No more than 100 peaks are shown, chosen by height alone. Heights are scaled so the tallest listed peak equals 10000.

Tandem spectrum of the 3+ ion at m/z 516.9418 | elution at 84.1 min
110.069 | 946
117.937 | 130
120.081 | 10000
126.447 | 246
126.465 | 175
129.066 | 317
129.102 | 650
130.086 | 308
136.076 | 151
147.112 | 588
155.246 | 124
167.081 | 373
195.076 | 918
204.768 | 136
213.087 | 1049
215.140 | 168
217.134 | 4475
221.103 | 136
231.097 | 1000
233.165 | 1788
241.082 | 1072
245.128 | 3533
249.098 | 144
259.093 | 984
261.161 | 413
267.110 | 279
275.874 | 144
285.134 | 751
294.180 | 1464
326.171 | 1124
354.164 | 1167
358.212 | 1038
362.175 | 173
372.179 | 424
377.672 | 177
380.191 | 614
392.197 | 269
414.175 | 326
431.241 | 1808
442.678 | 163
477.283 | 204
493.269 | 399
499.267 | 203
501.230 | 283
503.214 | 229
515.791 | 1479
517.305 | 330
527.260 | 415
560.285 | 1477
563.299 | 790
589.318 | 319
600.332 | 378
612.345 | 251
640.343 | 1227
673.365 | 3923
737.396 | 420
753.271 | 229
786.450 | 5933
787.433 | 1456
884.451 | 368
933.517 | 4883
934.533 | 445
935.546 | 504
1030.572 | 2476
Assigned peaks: y1 at 147.11 | y2 at 294.18 | y3 at 431.24 | y4 at 560.29 | y5 at 673.37 | y6 at 786.45 | y7 at 933.52 | y8 at 1030.57 | y9²⁺ at 589.32 | b2 at 259.09 | b3 at 372.18 | y1-H2O at 129.10 | y1-NH3 at 130.09 | b2-H2O at 241.08 | b3-H2O at 354.16 | b4-H2O at 501.23 | a2 at 231.10 | internal FP-CO at 217.13 | internal IF-CO at 233.17 | internal FP at 245.13 | internal EH-H2O at 249.10 | internal IF at 261.16 | internal EH at 267.11 | internal HF at 285.13 | internal IFP at 358.21 | internal LEH at 380.19 | internal FPF at 392.20 | internal EHF at 414.18 | internal LEHF at 527.26 | internal PFLLEH at 737.40 | imm(H) at 110.07 | imm(F) at 120.08
Ranked matches:
1. EEIFPFLLEHFK (confidence 99%)
Chemical formula: C77H109N15O19 | Monoisotopic mass: 1547.8024 Da | Precursor error: +0.7 ppm | Explained intensity: 79% | Backbone bonds with an ion: 10 of 11 | Protein's organism: Sordaria macrospora | Order taken from the database: none

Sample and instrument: The sample comes from Sordaria macrospora. Experimental condition: strain: R19027 (wild type); genotype: wild type; genome: PRJNA391581; material: mycelium; time: 7 days; medium: BMM liquid medium; method: trypsin digestion, pH 8. The proteins were cleaved with trypsin.